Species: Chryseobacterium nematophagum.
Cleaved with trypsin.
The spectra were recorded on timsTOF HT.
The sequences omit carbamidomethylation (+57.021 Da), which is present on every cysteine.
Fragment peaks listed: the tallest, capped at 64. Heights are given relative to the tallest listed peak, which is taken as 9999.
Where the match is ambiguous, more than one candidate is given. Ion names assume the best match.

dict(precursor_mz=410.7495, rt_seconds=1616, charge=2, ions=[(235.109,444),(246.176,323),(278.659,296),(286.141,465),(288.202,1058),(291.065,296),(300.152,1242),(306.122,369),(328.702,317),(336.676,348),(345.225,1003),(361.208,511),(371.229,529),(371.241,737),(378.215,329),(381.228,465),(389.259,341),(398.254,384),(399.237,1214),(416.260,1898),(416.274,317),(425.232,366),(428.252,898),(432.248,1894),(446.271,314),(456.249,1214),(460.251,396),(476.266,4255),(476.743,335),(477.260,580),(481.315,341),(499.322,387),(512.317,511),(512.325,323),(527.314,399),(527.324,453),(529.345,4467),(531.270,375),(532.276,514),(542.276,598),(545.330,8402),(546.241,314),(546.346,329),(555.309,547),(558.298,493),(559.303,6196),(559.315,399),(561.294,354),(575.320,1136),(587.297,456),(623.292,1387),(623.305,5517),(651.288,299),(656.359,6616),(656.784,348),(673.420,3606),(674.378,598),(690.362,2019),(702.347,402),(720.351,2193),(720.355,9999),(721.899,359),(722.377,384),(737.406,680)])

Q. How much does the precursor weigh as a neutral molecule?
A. 819.484 Da = 2 × (m/z − 1.00728).

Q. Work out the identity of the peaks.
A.
361.208,y3 +DVK
432.248,y4 +A
545.330,y5 +L
673.420,y6 +K
389.259,b3 +FKL
575.320,b5 +AD
674.378,b6 +V
527.314,y5-H2O
328.702,y6-NH3++
371.241,b3-H2O
558.298,b5-NH3
286.141,ADV internal
428.252,KLAD internal

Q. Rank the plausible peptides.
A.
1. FKLADVK, 99%